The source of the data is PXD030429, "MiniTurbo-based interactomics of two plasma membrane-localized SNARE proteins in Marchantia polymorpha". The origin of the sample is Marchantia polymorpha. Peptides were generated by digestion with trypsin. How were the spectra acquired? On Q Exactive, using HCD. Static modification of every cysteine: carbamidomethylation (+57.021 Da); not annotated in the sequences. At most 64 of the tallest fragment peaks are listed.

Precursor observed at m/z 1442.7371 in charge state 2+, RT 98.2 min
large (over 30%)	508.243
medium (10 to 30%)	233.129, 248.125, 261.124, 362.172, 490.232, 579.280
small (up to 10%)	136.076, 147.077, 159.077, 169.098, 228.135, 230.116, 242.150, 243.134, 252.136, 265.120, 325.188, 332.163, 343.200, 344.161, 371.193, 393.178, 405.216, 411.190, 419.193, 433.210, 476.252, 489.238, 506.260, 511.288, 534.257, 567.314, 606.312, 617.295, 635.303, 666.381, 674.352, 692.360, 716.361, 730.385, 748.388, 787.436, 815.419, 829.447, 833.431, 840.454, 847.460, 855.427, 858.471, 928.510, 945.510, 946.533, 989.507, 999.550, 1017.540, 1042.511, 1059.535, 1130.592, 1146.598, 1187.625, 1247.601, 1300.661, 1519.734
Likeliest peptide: GALEYTIVVAETANSPATLQYLAPYTGA
How sure: confident
Other contenders: none
Modified residues: none | Formula: C131H202N30O43 | Calculated monoisotopic mass: 2883.4542 Da | Mass error: +1.9 ppm | Explained intensity: 86% | Bonds covered: 15 of 27 | Precursor neutral mass: 2883.460 Da | Cleavage: one end was not made by the enzyme | Residues whose order the peaks leave open: G1-L3, A10-E11, T12-Q20, G27-A28
Fragment annotation: {"y2": 147.077, "y3": 248.125, "y4": 411.190, "y5": 508.243, "y6": 579.280, "y7": 692.360, "y8": 855.427, "b3": 242.150, "b4": 371.193, "b5": 534.257, "b6": 635.303, "b7": 748.388, "b8": 847.460, "b9": 946.533, "b11": 1146.598, "y3-H2O": 230.116, "y4-H2O": 393.178, "y5-H2O": 490.232, "y7-H2O": 674.352, "b6-H2O": 617.295, "b7-H2O": 730.385, "b8-H2O": 829.447, "b9-H2O": 928.510, "b10-H2O": 999.550, "b13-H2O": 1300.661, "a4": 343.200, "a5": 506.260, "TG internal": 159.077, "PA internal": 169.098, "PY-CO internal": 233.129, "LE internal": 243.134, "PY internal": 261.124, "YT internal": 265.120, "APY internal": 332.163, "PYT-H2O internal": 344.161, "PYT internal": 362.172, "LQY internal": 405.216, "PYTG internal": 419.193, "APYT internal": 433.210, "QYLA internal": 476.252, "PATLQ internal": 511.288, "immonium Y": 136.076}